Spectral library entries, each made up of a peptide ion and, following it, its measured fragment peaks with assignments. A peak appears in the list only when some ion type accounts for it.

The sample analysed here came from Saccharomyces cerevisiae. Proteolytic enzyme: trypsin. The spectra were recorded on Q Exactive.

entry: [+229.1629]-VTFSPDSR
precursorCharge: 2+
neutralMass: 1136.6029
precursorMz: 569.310
120.081 <140> "immonium F"
158.093 <141> "y1-NH3"
175.119 <361> "y1"
230.171 <1000> "whole tag"
245.125 <69> "y2-NH3"
262.152 <779> "y2"
301.244 <118> "a1"
329.239 <125> "b1"
430.287 <109> "b2"
457.206 <72> "y4-NH3"
577.355 <116> "b3"
664.389 <136> "b4"
809.381 <81> "y7"
876.468 <155> "b6"
Estimated confidence: secure